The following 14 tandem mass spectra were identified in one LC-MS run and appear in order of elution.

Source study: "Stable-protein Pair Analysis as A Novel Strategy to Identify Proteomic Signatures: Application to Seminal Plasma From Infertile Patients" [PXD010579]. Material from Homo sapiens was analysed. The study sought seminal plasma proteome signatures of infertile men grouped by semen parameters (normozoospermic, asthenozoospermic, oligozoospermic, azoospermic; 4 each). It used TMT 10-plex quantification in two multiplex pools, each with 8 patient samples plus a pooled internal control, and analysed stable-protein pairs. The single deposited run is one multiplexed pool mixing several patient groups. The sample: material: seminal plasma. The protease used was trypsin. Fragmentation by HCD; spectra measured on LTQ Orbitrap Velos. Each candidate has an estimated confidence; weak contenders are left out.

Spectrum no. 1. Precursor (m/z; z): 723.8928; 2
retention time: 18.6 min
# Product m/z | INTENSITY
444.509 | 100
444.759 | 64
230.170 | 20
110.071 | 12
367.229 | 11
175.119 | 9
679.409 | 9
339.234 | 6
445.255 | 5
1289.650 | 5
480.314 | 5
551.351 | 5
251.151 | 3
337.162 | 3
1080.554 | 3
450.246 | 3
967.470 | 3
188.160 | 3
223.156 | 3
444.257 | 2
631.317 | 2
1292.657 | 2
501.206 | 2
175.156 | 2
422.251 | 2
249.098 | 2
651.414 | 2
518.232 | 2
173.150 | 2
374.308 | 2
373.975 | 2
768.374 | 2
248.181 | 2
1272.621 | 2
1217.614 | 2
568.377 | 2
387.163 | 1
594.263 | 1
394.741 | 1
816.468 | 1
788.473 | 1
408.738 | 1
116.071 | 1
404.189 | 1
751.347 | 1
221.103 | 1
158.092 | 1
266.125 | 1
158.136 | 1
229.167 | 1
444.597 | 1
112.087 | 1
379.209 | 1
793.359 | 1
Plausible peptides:
  (tmt)-HLAQHLNNDR	0.99
Interpreted peaks:
110.071 → Imm-H
112.087 → Imm-R-NH3
158.092 → y1-NH3+
175.119 → y1+
230.170 → intact tag
337.162 → AQH internal
339.234 → a1+
367.229 → b1+
379.209 → QHL internal
387.163 → y3-NH3+
404.189 → y3+
408.738 → b5++
450.246 → LAQH internal
480.314 → b2+
501.206 → y4-NH3+
518.232 → y4+
551.351 → b3+
631.317 → y5+
651.414 → a4+
679.409 → b4+
751.347 → y6-NH3+
768.374 → y6+
788.473 → a5+
816.468 → b5+
967.470 → y8+
1080.554 → y9+

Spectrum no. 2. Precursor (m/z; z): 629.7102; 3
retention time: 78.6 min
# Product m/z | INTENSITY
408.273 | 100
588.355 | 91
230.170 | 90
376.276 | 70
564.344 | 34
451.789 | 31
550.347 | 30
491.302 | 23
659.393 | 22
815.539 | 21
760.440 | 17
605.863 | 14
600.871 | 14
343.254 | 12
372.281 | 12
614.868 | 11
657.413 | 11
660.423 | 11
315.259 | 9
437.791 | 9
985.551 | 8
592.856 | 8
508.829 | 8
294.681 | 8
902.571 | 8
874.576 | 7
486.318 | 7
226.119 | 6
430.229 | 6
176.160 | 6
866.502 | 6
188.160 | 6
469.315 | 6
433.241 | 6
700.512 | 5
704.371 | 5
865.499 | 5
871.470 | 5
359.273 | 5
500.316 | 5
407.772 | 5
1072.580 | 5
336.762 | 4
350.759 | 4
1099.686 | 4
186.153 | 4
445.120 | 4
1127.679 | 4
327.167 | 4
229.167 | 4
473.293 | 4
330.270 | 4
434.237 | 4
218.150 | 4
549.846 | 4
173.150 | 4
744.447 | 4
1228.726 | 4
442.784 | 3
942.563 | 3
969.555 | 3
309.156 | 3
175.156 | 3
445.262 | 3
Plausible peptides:
  (tmt)-LK(tmt)DSPQTAPDK(tmt)	0.99
Interpreted peaks:
226.119 → PQ internal
230.170 → intact tag
294.681 → y3++
309.156 → PQT-H2O internal
315.259 → a1+
327.167 → PQT internal
343.254 → b1+
350.759 → b2++
376.276 → y1+
408.273 → b3++
442.784 → b4-H2O++
451.789 → b4++
473.293 → y2-H2O+
491.302 → y2+
500.316 → b5++
564.344 → b6++
588.355 → y3+
605.863 → b7-H2O++
614.868 → b7++
659.393 → y4+
700.512 → b2+
760.440 → y5+
815.539 → b3+
871.470 → y6-NH3+
874.576 → a4+
902.571 → b4+
985.551 → y7+
1072.580 → y8+
1099.686 → a6+
1127.679 → b6+
1228.726 → b7+

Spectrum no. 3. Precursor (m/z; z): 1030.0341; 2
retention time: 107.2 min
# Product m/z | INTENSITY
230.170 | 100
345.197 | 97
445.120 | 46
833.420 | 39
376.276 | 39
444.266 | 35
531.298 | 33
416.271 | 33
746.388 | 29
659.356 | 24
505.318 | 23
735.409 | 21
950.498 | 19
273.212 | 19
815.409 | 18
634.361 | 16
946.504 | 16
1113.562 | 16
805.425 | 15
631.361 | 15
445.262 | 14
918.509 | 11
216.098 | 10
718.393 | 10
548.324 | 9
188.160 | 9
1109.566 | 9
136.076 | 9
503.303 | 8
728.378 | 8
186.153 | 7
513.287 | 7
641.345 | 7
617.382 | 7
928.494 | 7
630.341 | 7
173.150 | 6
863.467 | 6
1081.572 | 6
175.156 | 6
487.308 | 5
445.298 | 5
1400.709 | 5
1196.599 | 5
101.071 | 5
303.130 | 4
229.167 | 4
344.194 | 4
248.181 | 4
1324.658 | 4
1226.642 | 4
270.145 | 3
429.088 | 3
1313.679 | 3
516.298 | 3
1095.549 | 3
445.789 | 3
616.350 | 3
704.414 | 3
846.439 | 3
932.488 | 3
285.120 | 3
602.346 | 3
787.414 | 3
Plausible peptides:
  (tmt)-DVSQSSIYSQTEEK(tmt)	0.99
Interpreted peaks:
101.071 → Imm-Q
136.076 → Imm-Y
216.098 → SQ internal
230.170 → intact tag
285.120 → SQS-H2O internal
303.130 → SQS internal
345.197 → b1+
376.276 → y1+
416.271 → a2+
444.266 → b2+
487.308 → y2-H2O+
503.303 → a3+
505.318 → y2+
513.287 → b3-H2O+
531.298 → b3+
616.350 → y3-H2O+
631.361 → a4+
634.361 → y3+
641.345 → b4-H2O+
659.356 → b4+
718.393 → a5+
728.378 → b5-H2O+
735.409 → y4+
746.388 → b5+
805.425 → a6+
815.409 → b6-H2O+
833.420 → b6+
846.439 → y5-NH3+
863.467 → y5+
918.509 → a7+
928.494 → b7-H2O+
932.488 → y6-H2O+
946.504 → b7+
950.498 → y6+
1081.572 → a8+
1095.549 → y7-H2O+
1109.566 → b8+
1113.562 → y7+
1196.599 → b9+
1226.642 → y8+
1313.679 → y9+
1324.658 → b10+
1400.709 → y10+

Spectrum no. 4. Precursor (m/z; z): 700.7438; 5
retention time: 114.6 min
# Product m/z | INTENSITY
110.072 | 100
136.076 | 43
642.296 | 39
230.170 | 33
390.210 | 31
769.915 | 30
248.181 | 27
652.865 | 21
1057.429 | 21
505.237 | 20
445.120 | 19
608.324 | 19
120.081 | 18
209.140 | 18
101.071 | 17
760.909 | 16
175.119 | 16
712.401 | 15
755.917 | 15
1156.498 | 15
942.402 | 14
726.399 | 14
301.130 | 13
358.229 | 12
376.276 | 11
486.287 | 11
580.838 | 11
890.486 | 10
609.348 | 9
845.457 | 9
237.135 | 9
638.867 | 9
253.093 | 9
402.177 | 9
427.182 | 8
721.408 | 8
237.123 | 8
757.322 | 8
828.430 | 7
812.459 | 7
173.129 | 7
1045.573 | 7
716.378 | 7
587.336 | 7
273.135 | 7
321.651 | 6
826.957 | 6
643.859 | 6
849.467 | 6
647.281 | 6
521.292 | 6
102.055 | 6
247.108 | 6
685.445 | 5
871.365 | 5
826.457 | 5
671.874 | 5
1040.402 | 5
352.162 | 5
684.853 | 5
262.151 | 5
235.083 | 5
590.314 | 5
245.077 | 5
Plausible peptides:
  (tmt)-QQTESK(tmt)GSFSIQYTYHVDANDHDQSR	0.99
Interpreted peaks:
101.071 → Imm-Q
102.055 → Imm-E
110.072 → Imm-H
120.081 → Imm-F
136.076 → Imm-Y
175.119 → y1+
209.140 → HV-CO internal
230.170 → intact tag
237.135 → HV internal
253.093 → DH internal
262.151 → y2+
273.135 → YH-CO internal
301.130 → YH internal
321.651 → y5++
352.162 → HVD internal
358.229 → b1+
390.210 → y3+
402.177 → TYH internal
427.182 → y7-H2O++
486.287 → b2+
505.237 → y4+
580.838 → b6++
587.336 → b3+
609.348 → b7++
642.296 → y5+
643.859 → b8-H2O++
647.281 → y11++
652.865 → b8++
716.378 → b4+
726.399 → b9++
757.322 → y6+
760.909 → b10-H2O++
769.915 → b10++
826.457 → b11++
826.957 → b11++ isotope
871.365 → y7+
890.486 → b12++
942.402 → y8+
1040.402 → y9-NH3+
1057.429 → y9+
1156.498 → y10+

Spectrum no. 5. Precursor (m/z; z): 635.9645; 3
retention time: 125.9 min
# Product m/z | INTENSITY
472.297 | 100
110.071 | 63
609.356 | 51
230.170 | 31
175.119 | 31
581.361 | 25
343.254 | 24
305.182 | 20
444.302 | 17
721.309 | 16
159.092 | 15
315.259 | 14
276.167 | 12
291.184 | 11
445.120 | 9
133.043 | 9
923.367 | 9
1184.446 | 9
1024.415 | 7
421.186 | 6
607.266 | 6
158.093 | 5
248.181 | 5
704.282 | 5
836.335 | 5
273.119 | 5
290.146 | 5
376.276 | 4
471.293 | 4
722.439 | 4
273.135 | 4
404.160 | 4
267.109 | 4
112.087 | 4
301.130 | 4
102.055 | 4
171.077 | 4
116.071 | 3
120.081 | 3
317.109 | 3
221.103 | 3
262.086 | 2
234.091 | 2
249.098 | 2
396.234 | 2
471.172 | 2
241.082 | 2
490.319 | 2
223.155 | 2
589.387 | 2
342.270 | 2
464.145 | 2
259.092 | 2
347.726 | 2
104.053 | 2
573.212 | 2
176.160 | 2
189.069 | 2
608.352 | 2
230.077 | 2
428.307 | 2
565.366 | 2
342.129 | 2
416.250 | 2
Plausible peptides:
  (tmt)-IEHIC(cam)TSDNWMDR	0.99
Interpreted peaks:
102.055 → Imm-E
104.053 → Imm-M
110.071 → Imm-H
112.087 → Imm-R-NH3
133.043 → Imm-C(cam)
158.093 → y1-NH3+
159.092 → Imm-W
175.119 → y1+
230.077 → DN internal
230.170 → intact tag
234.091 → C(cam)T-CO internal
249.098 → EH-H2O internal
262.086 → C(cam)T internal
267.109 → EH internal
273.119 → y2-NH3+
273.135 → NW-CO internal
290.146 → y2+
301.130 → NW internal
305.182 → b3++
315.259 → a1+
317.109 → SDN internal
343.254 → b1+
404.160 → y3-NH3+
421.186 → y3+
444.302 → a2+
464.145 → C(cam)TSD internal
472.297 → b2+
581.361 → a3+
607.266 → y4+
609.356 → b3+
704.282 → y5-NH3+
721.309 → y5+
722.439 → b4+
836.335 → y6+
923.367 → y7+
1024.415 → y8+
1184.446 → y9+

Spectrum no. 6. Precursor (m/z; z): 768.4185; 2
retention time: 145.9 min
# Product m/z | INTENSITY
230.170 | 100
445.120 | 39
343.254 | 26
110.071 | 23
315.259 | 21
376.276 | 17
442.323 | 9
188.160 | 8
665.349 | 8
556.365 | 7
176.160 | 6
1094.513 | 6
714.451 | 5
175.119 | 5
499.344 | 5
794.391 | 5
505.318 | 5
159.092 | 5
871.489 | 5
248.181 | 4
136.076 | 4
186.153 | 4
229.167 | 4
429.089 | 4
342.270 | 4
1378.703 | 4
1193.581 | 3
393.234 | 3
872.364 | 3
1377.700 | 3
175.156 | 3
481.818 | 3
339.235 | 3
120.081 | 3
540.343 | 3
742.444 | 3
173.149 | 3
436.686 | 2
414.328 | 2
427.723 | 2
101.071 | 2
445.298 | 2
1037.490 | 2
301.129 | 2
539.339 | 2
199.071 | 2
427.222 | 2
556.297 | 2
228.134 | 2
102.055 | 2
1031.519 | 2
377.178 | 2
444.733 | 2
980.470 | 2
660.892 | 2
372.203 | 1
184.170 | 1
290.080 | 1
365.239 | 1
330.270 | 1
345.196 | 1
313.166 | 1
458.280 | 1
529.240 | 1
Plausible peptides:
  (tmt)-IVGGWEC(cam)EK(tmt)	0.99
Interpreted peaks:
102.055 → Imm-E
159.092 → Imm-W
230.170 → intact tag
301.129 → GGW internal
315.259 → a1+
343.254 → b1+
376.276 → y1+
414.328 → a2+
442.323 → b2+
499.344 → b3+
505.318 → y2+
556.365 → b4+
665.349 → y3+
714.451 → a5+
742.444 → b5+
794.391 → y4+
871.489 → b6+
980.470 → y5+
1031.519 → b7+
1037.490 → y6+
1094.513 → y7+
1193.581 → y8+

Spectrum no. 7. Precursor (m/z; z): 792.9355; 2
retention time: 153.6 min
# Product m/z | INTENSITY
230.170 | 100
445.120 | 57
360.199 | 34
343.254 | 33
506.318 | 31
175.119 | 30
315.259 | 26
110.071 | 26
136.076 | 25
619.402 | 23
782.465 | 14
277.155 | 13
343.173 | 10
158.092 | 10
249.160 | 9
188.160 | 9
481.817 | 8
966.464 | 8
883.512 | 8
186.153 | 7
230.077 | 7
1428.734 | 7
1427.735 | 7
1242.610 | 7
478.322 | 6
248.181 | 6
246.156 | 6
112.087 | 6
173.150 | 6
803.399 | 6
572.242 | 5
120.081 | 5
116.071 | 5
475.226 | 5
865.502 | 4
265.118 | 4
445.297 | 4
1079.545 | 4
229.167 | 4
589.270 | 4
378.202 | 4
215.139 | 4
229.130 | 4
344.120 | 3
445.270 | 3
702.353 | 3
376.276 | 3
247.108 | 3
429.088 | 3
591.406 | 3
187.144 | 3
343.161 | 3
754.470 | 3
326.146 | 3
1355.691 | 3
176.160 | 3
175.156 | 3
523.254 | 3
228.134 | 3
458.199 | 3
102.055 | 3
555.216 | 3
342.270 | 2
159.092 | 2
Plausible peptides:
  (tmt)-IYLYTLNDNAR	0.99
Interpreted peaks:
112.087 → Imm-R-NH3
136.076 → Imm-Y
158.092 → y1-NH3+
175.119 → y1+
187.144 → TL-CO internal
215.139 → TL internal
228.134 → LN internal
229.130 → y2-NH3+
230.077 → ND internal
230.170 → intact tag
246.156 → y2+
247.108 → YT-H2O internal
249.160 → YL-CO internal
265.118 → YT internal
277.155 → YL internal
315.259 → a1+
343.161 → LND internal
343.173 → y3-NH3+
343.254 → b1+
344.120 → NDN internal
360.199 → y3+
378.202 → LYT internal
458.199 → y4-NH3+
475.226 → y4+
478.322 → a2+
506.318 → b2+
572.242 → y5-NH3+
589.270 → y5+
591.406 → a3+
619.402 → b3+
702.353 → y6+
754.470 → a4+
782.465 → b4+
803.399 → y7+
865.502 → b5-H2O+
883.512 → b5+
966.464 → y8+
1079.545 → y9+
1242.610 → y10+

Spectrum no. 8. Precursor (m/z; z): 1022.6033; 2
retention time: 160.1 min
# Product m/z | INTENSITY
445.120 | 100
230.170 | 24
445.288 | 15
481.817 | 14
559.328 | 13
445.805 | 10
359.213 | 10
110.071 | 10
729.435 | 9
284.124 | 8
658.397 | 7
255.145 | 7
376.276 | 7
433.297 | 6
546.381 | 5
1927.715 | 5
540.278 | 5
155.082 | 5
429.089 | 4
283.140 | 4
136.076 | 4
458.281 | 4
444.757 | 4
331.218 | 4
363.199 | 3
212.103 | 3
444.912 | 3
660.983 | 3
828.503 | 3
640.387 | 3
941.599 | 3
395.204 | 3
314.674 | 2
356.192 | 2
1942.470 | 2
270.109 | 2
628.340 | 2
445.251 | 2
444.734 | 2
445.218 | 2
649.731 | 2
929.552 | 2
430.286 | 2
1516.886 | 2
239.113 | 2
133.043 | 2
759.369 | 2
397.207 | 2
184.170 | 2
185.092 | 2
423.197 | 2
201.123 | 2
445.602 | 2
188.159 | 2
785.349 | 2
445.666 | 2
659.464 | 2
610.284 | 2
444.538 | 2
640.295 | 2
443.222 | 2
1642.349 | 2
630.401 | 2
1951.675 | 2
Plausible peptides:
  (tmt)-EVTVAVTSSPNAILGK(tmt)	0.99
Interpreted peaks:
230.170 → intact tag
283.140 → PNA internal
331.218 → a1+
359.213 → b1+
376.276 → y1+
430.286 → a2+
433.297 → y2+
458.281 → b2+
546.381 → y3+
559.328 → b3+
630.401 → a4+
640.387 → b4-H2O+
658.397 → b4+
659.464 → y4+
729.435 → b5+
828.503 → b6+
929.552 → b7+
941.599 → y7+

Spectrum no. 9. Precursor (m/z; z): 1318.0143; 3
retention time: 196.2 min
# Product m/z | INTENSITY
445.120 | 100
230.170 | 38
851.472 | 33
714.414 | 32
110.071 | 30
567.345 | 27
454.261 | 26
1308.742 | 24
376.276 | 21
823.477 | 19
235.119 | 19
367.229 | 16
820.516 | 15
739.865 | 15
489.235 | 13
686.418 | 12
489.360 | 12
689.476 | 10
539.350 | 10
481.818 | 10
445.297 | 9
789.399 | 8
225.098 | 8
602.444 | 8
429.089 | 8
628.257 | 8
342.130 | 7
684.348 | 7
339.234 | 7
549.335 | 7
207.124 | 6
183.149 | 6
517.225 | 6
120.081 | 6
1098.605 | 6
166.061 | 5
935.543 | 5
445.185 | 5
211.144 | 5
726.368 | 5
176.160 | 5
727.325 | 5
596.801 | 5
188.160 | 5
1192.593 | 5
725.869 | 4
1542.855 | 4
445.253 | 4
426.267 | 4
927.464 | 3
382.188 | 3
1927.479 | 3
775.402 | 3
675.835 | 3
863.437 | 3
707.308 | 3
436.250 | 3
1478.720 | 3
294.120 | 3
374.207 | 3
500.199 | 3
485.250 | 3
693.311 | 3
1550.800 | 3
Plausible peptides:
  (tmt)-HSLFHPEDTGQVFQVSHSFPHPLYDMSLLK(tmt)	0.99
Interpreted peaks:
110.071 → Imm-H
120.081 → Imm-F
183.149 → PL-CO internal
207.124 → HP-CO internal
211.144 → PL internal
225.098 → SH internal
230.170 → intact tag
235.119 → HP internal
339.234 → a1+
342.130 → PED internal
367.229 → b1+
374.207 → PLY internal
376.276 → y1+
382.188 → FHP internal
426.267 → a2+
436.250 → b2-H2O+
445.253 → PHPL internal
454.261 → b2+
485.250 → SLFH internal
489.235 → PLYD internal
489.360 → y2+
500.199 → PEDTG internal
539.350 → a3+
549.335 → b3-H2O+
567.345 → b3+
596.801 → b8++
602.444 → y3+
628.257 → PEDTGQ internal
675.835 → b10++
686.418 → a4+
689.476 → y4+
707.308 → PLYDMS internal
714.414 → b4+
739.865 → b11++
789.399 → b12++
820.516 → y5+
823.477 → a5+
851.472 → b5+
935.543 → y6+
1098.605 → y7+
1192.593 → b8+
1308.742 → y9+
1478.720 → b11+
1542.855 → y11+

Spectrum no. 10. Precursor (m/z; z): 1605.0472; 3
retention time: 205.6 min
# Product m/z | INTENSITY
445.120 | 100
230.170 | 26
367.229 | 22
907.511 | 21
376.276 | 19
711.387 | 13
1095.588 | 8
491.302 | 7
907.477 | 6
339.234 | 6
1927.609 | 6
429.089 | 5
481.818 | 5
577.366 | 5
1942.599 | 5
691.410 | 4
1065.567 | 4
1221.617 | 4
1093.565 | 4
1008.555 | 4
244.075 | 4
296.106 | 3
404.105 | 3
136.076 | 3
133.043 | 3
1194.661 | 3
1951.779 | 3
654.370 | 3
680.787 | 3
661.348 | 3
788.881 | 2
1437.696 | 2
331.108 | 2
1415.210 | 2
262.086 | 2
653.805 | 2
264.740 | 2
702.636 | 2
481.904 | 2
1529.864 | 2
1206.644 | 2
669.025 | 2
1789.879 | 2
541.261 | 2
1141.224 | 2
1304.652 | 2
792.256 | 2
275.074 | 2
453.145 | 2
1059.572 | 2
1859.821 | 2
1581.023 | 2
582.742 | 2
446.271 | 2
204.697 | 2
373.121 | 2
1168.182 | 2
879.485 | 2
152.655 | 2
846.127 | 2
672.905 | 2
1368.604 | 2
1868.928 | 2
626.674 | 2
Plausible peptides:
  (tmt)-HPINSEWQTDNC(cam)ETC(cam)TC(cam)YETEISC(cam)C(cam)TLVSTPVGYDK(tmt)	0.90
Interpreted peaks:
133.043 → Imm-C(cam)
136.076 → Imm-Y
230.170 → intact tag
339.234 → a1+
367.229 → b1+
376.276 → y1+
446.271 → b2-H2O+
453.145 → C(cam)YE internal
491.302 → y2+
541.261 → PINSE internal
577.366 → b3+
654.370 → y3+
691.410 → b4+
711.387 → y4+
879.485 → a6+
907.477 → b6+
907.511 → y6+
1008.555 → y7+
1065.567 → a7+
1093.565 → b7+
1095.588 → y8+
1194.661 → y9+
1221.617 → b8+
1304.652 → b9-H2O+
1437.696 → b10+

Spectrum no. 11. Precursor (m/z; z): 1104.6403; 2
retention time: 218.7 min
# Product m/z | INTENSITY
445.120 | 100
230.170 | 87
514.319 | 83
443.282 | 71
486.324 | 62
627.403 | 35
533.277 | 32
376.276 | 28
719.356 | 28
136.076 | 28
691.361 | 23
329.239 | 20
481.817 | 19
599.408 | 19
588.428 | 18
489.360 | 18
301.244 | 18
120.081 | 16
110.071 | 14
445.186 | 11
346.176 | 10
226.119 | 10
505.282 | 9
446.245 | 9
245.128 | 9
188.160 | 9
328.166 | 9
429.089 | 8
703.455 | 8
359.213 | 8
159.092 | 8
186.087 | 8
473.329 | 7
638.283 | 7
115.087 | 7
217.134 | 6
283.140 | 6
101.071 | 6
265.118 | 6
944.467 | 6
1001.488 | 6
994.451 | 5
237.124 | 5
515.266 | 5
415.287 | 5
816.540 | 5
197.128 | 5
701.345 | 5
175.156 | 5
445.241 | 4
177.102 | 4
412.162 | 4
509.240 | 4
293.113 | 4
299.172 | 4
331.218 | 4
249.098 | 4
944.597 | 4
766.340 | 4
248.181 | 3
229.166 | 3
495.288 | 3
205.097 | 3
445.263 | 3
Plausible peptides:
  (tmt)-VNAIPFTYEQLDVLK(tmt)	0.99
Interpreted peaks:
101.071 → Imm-Q
120.081 → Imm-F
136.076 → Imm-Y
186.087 → NA internal
217.134 → PF-CO internal
230.170 → intact tag
237.124 → TY-CO internal
245.128 → PF internal
265.118 → TY internal
293.113 → YE internal
299.172 → NAI internal
301.244 → a1+
328.166 → PFT-H2O internal
329.239 → b1+
346.176 → PFT internal
376.276 → y1+
415.287 → a2+
443.282 → b2+
486.324 → a3+
489.360 → y2+
509.240 → PFTY internal
514.319 → b3+
588.428 → y3+
599.408 → a4+
627.403 → b4+
638.283 → PFTYE internal
703.455 → y4+
766.340 → PFTYEQ internal
816.540 → y5+
944.597 → y6+

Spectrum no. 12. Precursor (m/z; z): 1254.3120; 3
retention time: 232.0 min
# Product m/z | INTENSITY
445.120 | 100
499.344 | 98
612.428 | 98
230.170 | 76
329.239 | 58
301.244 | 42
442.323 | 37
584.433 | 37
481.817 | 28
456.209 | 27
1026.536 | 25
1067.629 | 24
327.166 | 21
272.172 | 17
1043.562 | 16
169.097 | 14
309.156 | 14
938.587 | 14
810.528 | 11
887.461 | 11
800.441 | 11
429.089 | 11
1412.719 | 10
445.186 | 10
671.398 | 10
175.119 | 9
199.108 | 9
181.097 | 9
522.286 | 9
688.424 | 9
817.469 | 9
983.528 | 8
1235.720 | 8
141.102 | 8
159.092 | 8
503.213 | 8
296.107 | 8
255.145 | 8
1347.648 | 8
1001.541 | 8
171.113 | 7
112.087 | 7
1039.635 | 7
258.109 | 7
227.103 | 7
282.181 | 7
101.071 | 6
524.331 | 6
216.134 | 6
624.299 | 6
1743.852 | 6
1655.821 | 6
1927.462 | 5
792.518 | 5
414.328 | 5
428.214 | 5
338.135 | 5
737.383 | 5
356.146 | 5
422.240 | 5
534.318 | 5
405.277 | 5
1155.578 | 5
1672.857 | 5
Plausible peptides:
  (tmt)-VLGLPTQEPALGTTC(cam)YASGWGSIEPEEFLRPR	0.90
Interpreted peaks:
101.071 → Imm-Q
112.087 → Imm-R-NH3
141.102 → PA-CO internal
159.092 → Imm-W
169.097 → PA internal
171.113 → LG internal
175.119 → y1+
181.097 → PT-H2O internal
199.108 → PT internal
227.103 → EP internal
230.170 → intact tag
255.145 → y2-NH3+
258.109 → QE internal
272.172 → y2+
282.181 → PAL internal
301.244 → a1+
309.156 → PTQ-H2O internal
327.166 → PTQ internal
329.239 → b1+
338.135 → EPE-H2O internal
356.146 → EPE internal
414.328 → a2+
442.323 → b2+
456.209 → PTQE internal
499.344 → b3+
503.213 → PEEF internal
522.286 → y8++
524.331 → y4-NH3+
584.433 → a4+
612.428 → b4+
624.299 → PTQEPA internal
671.398 → y5-NH3+
688.424 → y5+
792.518 → b6-H2O+
800.441 → y6-NH3+
810.528 → b6+
817.469 → y6+
938.587 → b7+
1026.536 → y8-NH3+
1039.635 → a8+
1043.562 → y8+
1067.629 → b8+
1155.578 → y9-NH3+
1235.720 → b10+
1347.648 → y24++
1412.719 → y12-NH3+
1655.821 → y14-NH3+
1672.857 → y14+

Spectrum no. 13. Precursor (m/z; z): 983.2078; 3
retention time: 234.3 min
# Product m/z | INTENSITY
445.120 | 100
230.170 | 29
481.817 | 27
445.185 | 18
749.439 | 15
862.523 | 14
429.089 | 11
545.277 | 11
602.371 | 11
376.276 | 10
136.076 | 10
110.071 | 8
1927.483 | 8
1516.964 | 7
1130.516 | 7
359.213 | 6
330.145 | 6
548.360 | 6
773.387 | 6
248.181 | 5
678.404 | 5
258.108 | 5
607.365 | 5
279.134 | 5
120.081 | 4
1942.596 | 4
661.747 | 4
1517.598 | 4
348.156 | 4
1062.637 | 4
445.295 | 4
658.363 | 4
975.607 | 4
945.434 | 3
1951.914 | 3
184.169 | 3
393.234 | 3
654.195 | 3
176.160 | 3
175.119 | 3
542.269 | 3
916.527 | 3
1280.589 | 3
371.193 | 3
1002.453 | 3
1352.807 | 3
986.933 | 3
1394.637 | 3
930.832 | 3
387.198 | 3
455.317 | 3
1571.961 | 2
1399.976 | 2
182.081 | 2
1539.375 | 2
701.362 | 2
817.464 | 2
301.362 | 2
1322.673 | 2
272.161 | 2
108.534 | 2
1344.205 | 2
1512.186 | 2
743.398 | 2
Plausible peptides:
  (tmt)-YTIAALLSPYSYSTTAVVTNPK(tmt)E	0.90
Interpreted peaks:
136.076 → Imm-Y
230.170 → intact tag
393.234 → b1+
602.371 → y3+
607.365 → b3+
678.404 → b4+
749.439 → b5+
817.464 → y5+
862.523 → b6+
916.527 → y6+
975.607 → b7+
1062.637 → b8+

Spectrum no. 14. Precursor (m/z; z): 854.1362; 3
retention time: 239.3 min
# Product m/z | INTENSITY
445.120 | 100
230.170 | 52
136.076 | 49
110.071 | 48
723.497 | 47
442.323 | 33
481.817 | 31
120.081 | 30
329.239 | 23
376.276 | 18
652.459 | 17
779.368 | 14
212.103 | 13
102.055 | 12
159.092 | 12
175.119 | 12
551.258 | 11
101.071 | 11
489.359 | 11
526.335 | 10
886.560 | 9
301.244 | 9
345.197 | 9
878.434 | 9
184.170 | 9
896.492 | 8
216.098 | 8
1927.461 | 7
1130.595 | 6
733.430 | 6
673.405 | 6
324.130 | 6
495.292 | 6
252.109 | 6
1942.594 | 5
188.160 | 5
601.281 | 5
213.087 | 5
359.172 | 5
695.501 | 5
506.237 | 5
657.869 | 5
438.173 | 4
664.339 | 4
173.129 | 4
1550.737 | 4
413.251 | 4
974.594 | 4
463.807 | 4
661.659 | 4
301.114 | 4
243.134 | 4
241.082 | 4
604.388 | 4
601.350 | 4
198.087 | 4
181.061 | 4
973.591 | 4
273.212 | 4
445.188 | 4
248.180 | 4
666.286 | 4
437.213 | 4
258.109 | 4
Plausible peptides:
  (tmt)-VLPLAYSQETVSFYEDLK(tmt)	0.99
Interpreted peaks:
101.071 → Imm-Q
102.055 → Imm-E
120.081 → Imm-F
136.076 → Imm-Y
230.170 → intact tag
301.244 → a1+
329.239 → b1+
376.276 → y1+
442.323 → b2+
489.359 → y2+
604.388 → y3+
652.459 → b4+
695.501 → a5+
723.497 → b5+
733.430 → y4+
886.560 → b6+
896.492 → y5+
973.591 → b7+
974.594 → b7+ isotope
1130.595 → y7+